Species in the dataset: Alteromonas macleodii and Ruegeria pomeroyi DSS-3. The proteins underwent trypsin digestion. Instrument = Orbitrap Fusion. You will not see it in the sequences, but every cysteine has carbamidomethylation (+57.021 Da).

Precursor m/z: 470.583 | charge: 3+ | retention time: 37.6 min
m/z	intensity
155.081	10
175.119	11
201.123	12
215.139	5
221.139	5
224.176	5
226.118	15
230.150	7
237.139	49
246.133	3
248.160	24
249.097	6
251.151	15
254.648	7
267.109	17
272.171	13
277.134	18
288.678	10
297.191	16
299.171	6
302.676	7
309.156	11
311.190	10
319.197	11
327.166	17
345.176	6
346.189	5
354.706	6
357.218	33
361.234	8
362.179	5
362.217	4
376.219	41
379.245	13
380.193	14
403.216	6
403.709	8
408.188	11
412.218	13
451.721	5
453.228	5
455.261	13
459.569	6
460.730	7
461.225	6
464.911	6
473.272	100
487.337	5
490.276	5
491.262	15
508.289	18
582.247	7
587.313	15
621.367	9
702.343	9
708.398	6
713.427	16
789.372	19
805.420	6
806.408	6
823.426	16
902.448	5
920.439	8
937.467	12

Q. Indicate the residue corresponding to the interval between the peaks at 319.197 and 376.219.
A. The residue matching the gap of 57.022 is glycine (G), residue mass 57.021.

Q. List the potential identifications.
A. KLHELSDNPGATK, high

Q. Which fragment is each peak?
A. 248.16 y2; 319.20 y3; 376.22 y4; 473.27 y5; 237.14 y5(2+); 587.31 y6; 702.34 y7; 789.37 y8; 902.45 y9; 379.25 b3; 508.29 b4; 254.65 b4(2+); 621.37 b5; 311.19 b5(2+); 708.40 b6; 354.71 b6(2+); 823.43 b7; 412.22 b7(2+); 937.47 b8; 230.15 y2-H2O; 455.26 y5-H2O; 224.18 b2-H2O; 361.23 b3-H2O; 362.22 b3-NH3; 490.28 b4-H2O; 491.26 b4-NH3; 246.13 b4-NH3(2+); 302.68 b5-NH3(2+); 346.19 b6-NH3(2+); 805.42 b7-H2O; 806.41 b7-NH3; 403.22 b7-H2O(2+); 403.71 b7-NH3(2+); 920.44 b8-NH3; 460.73 b8-NH3(2+); 464.91 parent-NH3(3+); 155.08 int(PG); 201.12 int(LS); 226.12 int(PGA); 249.10 int(HE-H2O); 251.15 int(LH); 267.11 int(HE); 327.17 int(PGAT); 362.18 int(LHE-H2O); 380.19 int(LHE)

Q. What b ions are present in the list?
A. b3, b4, b5, b6, b7 and b8.